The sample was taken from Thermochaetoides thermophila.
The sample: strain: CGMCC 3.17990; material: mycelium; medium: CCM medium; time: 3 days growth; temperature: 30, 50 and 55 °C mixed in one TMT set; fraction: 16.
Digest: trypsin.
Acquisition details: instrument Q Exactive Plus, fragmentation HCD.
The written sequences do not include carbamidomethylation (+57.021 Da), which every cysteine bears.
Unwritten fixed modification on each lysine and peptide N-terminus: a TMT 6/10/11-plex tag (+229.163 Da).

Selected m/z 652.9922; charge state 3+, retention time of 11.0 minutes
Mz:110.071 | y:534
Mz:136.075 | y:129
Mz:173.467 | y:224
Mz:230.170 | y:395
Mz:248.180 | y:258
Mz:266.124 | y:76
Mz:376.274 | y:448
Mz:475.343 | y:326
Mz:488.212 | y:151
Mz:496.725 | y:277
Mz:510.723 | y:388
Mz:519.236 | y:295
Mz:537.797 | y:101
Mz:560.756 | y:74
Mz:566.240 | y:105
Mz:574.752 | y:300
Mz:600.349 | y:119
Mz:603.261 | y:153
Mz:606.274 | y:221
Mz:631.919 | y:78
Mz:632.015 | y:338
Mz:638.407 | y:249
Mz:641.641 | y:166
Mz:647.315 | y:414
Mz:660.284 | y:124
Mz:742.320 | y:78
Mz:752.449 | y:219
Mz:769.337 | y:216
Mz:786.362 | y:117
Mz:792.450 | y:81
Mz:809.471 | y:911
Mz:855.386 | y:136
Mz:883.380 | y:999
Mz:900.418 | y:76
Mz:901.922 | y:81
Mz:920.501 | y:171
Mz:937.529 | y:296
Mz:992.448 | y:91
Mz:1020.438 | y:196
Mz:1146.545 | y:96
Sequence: ESCYNHQGNYVK
Conf.: 0.99
Mods: only the fixed ones | Molecular formula: C79[13C]8H131N21[15N]2O26S | Intensity explained: 75% | Bonds covered: 9 of 11 | Protein's organism: Chaetomium thermophilum | Neutral mass: 1955.955 Da | Residues whose order the peaks leave open: E1-C3
Fragment annotation: 883.380 [b5]; 809.471 [y5]; 110.071 [immonium H]; 376.274 [y1]; 647.315 [prec-NH3+++]; 230.170 [intact tag]; 510.723 [b6++]; 475.343 [y2]; 574.752 [b7++]; 937.529 [y6]; 638.407 [y3]; 606.274 [b3]; 752.449 [y4]; 769.337 [b4]; 1020.438 [b6]; 920.501 [y6-NH3]; 603.261 [b8++]; 855.386 [a5]; 136.075 [immonium Y]; 660.284 [b9++]; 566.240 [b7-NH3++]; 537.797 [y7++]; 992.448 [a6]; 792.450 [y5-NH3]; 266.124 [internal HQ]